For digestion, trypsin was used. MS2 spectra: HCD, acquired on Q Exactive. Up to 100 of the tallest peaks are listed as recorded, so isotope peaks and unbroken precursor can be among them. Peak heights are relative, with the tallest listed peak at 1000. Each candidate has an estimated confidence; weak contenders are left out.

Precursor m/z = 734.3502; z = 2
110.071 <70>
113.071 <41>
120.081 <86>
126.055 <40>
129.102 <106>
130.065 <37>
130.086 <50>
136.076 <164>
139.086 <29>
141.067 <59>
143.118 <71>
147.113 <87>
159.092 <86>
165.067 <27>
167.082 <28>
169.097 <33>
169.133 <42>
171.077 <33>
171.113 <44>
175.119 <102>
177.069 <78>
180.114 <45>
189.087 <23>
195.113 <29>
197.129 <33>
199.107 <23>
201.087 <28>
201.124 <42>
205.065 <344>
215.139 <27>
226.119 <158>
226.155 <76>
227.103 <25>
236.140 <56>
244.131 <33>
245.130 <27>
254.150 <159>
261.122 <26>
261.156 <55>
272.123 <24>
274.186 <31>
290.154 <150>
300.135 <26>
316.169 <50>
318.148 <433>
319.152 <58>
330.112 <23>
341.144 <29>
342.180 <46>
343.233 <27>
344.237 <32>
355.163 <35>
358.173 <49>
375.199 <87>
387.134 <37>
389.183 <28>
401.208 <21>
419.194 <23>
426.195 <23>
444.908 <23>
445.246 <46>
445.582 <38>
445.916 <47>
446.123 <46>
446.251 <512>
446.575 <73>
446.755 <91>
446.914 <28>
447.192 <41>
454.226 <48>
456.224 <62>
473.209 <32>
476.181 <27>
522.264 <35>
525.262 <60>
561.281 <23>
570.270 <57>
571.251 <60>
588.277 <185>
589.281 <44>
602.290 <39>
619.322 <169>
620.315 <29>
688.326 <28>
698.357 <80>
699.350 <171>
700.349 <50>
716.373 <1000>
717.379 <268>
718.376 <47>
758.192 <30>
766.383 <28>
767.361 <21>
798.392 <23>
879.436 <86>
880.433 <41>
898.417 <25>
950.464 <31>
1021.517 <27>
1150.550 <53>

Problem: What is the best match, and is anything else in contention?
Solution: M[Oxidation]GIEAAYPPFNNK, 0.99

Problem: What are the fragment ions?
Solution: 120.081 immonium F | 129.102 y1-H2O | 130.086 y1-NH3 | 136.076 immonium Y | 141.067 b2-CH4SO | 143.118 int(GI-CO) | 147.113 y1 | 171.113 int(GI) | 177.069 a2 | 195.113 int(PP) | 201.087 int(EA) | 205.065 b2 | 244.131 y2-NH3 | 245.130 int(PF) | 254.150 b3-CH4SO | 261.122 int(YP) | 261.156 y2 | 272.123 int(EAA) | 290.154 a3 | 300.135 b3-H2O | 318.148 b3 | 319.152 b3 13C | 342.180 int(PPF) | 358.173 y3-NH3 | 375.199 y3 | 419.194 a4 | 447.192 b4 | 456.224 int(PPFN) | 522.264 y4 | 570.270 int(PPFNN) | 571.251 b6-H2O | 602.290 y5-NH3 | 619.322 y5 | 688.326 b7-CH4SO | 699.350 y6-NH3 | 700.349 y6-NH3 13C | 716.373 y6 | 717.379 y6 13C | 718.376 y6 13C2 | 879.436 y7 | 880.433 y7 13C | 950.464 y8 | 1021.517 y9 | 1150.550 y10

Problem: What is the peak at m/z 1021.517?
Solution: mz=1021.517; ion=y9; description=the last 9 residues (AAYPPFNNK), charge 1+

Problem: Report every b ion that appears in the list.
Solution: b2, b3 and b4.